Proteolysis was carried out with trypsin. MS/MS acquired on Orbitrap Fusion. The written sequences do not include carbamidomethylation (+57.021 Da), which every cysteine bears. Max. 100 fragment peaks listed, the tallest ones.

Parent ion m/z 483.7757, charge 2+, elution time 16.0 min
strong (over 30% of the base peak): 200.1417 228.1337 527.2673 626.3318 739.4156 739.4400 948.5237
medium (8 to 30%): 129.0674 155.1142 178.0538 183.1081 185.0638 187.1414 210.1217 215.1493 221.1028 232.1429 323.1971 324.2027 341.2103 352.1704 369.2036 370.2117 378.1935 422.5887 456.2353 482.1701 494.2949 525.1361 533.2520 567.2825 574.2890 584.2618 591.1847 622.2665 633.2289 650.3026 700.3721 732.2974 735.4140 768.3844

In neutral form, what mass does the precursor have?
The expression (m/z − 1.00728) × 2 evaluates to 965.537 Da.

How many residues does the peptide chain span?
9 residues long.

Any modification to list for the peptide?
No modification to report.

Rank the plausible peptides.
QVLVASHGR
Estimated confidence: 0.99

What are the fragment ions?
m/z 527.2673: y5
m/z 739.4156: y7
m/z 626.3318: y6
m/z 228.1337: b2
m/z 200.1417: a2
m/z 456.2353: y4
m/z 369.2036: y3
m/z 370.2117: y7++
m/z 352.1704: y3-NH3
m/z 210.1217: b2-H2O
m/z 232.1429: y2
m/z 494.2949: b5-NH3
m/z 735.4140: b7

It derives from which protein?
Kallikrein-related peptidase 3 (KLK3, M1KC43, Pongo pygmaeus), residues 39 to 47 (not unique: other genes encoding it, 1).

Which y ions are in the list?
y2, y3, y4, y5, y6 and y7.

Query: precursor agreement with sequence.
Calculated m/z: 483.7776; error: -3.9 ppm.